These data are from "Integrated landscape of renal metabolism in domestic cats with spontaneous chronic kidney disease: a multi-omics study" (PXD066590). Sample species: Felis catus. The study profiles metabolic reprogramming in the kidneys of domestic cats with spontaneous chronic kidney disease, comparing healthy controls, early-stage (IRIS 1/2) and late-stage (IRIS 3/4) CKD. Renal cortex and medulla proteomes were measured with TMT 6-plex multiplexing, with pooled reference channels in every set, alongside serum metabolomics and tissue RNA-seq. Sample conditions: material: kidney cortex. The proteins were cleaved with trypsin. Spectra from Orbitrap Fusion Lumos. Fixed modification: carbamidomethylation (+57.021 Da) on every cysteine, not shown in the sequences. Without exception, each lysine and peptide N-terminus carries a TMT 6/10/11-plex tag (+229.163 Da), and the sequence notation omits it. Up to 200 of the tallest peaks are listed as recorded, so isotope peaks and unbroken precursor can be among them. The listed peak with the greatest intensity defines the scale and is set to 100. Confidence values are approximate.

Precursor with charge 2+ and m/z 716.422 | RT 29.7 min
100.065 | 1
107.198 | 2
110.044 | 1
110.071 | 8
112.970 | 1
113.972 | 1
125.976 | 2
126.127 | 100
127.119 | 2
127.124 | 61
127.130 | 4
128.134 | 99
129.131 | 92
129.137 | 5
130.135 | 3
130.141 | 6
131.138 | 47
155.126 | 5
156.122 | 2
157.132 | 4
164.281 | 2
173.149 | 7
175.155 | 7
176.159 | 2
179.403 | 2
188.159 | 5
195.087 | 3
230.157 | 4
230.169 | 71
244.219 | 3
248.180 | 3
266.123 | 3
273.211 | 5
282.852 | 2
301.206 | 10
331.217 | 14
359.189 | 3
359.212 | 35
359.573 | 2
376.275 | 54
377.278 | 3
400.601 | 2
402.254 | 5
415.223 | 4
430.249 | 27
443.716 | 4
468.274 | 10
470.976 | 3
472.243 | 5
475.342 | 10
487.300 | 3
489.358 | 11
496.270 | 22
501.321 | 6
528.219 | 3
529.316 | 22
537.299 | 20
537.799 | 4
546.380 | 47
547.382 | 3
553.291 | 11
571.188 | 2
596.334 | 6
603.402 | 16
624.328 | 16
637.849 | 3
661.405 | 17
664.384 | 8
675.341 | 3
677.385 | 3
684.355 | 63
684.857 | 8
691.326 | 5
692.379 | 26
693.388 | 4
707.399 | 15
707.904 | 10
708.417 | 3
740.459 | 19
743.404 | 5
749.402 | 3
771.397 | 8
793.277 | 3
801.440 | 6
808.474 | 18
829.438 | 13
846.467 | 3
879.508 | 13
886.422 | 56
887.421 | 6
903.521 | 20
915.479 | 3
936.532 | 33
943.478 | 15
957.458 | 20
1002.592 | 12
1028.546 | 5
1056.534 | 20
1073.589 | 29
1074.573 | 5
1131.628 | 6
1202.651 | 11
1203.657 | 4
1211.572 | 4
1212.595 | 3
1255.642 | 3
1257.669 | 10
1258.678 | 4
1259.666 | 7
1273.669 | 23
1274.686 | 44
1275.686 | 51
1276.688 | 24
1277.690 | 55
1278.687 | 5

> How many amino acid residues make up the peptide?
Residue count: 8.

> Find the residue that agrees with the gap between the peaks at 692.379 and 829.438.
The gap is 137.059, which matches histidine (H), residue mass 137.059.

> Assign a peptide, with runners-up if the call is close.
1) AEVYHNLK, probability 0.99

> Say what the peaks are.
mz,ion
110.071,imm(H)
126.127,tag reporter
127.119,tag reporter
127.124,tag reporter
127.130,tag reporter
128.134,tag reporter
129.131,tag reporter
129.137,tag reporter
130.135,tag reporter
130.141,tag reporter
131.138,tag reporter
230.169,tag ion
273.211,a1
301.206,b1
376.275,y1
377.278,y1 isotope
402.254,a2
415.223,b5 2+
430.249,b2
472.243,b6 2+
489.358,y2
501.321,a3
529.316,b3
603.402,y3
664.384,a4
692.379,b4
693.388,b4 isotope
740.459,y4
801.440,a5
829.438,b5
903.521,y5
915.479,a6
943.478,b6
1002.592,y6
1131.628,y7

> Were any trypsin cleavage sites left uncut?
No missed sites.